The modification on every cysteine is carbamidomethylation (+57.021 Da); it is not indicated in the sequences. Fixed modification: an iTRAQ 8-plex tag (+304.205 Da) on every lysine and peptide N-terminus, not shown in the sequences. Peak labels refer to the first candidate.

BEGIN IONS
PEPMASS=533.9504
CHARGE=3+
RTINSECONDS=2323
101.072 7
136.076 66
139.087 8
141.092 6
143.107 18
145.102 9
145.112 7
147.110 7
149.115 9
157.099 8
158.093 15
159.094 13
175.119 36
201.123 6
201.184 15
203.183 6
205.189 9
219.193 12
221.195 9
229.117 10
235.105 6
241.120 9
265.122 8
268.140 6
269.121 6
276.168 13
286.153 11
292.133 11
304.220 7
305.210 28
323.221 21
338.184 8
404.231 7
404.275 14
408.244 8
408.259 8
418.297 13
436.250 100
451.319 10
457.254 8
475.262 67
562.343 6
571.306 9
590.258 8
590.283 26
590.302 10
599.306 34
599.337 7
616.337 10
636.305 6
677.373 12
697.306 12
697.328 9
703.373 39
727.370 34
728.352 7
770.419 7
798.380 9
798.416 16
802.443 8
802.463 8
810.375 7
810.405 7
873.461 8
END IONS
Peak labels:
imm(Q): 101.072
imm(Y): 136.076
y1-NH3: 158.093
y1: 175.119
internal LD-CO: 201.123
internal LD: 229.117
y2-NH3: 286.153
intact tag: 305.210
y3: 404.231
a1: 408.259
b1: 436.250
y4-H2O: 457.254
y4: 475.262
y5: 590.283
b2: 599.306
y6: 703.373
b3: 727.370
a4: 770.419
b4: 798.416
y7: 802.443
Plausible peptides: {"MYQAVLDATQR": "high, 99%"}
Calculated mass: 1598.8393 Da
Precursor error: -6.2 ppm
Matched intensity: 57%
Protein: Unconventional myosin-Ia (MYO1A, A0ABI7Y613)
Organism: Felis catus

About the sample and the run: Source species: Felis catus. The sample: time: 7 days post-infection. Digestion was done with trypsin. MS used: TripleTOF 5600.